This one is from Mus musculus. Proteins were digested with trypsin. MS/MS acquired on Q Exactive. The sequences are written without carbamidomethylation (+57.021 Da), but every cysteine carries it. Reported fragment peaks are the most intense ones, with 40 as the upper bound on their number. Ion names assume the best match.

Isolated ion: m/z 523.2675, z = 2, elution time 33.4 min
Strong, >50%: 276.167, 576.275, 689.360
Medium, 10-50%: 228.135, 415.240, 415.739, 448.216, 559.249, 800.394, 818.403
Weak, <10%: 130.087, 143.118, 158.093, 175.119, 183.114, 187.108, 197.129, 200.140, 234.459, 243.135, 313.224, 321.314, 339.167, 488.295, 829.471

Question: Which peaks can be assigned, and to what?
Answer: 158.093 [y1-NH3], 175.119 [y1], 200.140 [a3], 228.135 [b3], 243.135 [LE internal], 276.167 [y2], 339.167 [b4-H2O], 448.216 [y4], 559.249 [y5-NH3], 576.275 [y5], 689.360 [y6], 800.394 [y7-H2O], 818.403 [y7]

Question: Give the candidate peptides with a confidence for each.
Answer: GGLELQGDTR (confidence 0.99)